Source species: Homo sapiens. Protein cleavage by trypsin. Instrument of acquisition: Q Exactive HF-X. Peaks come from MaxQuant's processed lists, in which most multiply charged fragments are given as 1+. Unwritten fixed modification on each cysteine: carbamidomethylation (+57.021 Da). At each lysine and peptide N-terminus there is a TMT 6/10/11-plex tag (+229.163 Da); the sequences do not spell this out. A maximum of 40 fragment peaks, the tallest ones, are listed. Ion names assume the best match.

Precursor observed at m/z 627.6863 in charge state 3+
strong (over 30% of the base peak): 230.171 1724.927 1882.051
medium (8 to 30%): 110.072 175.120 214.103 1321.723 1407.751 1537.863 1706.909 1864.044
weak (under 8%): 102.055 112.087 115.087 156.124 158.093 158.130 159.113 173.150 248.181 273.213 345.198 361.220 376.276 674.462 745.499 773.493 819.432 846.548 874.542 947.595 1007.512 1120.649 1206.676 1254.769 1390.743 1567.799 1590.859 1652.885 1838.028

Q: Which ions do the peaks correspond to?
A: 175.120 = y1 +R, 361.220 = y3 +SV, 819.432 = y8, 1007.512 = y10 +TS, 345.198 = b1 +D, 773.493 = b3 +KA, 874.542 = b4 +T, 1206.676 = b8, 1407.751 = b10 +NS, 158.093 = y1-NH3, 674.462 = a2, 745.499 = a3, 846.548 = a4, 112.087 = immonium R-NH3, 230.171 = whole tag

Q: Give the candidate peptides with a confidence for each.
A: {"DKATTSGSNSISVR": "99%"}

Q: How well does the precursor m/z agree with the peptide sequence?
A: Theoretical m/z 627.6862; mass error +0.1 ppm.

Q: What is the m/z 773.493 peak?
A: m/z 773.493 is identified as b3, representing the first 3 residues (DKA), charge 1+.

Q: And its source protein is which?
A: Ankyrin repeat and LEM domain-containing protein 2 (ANKLE2, Q86XL3), residues 625 to 638.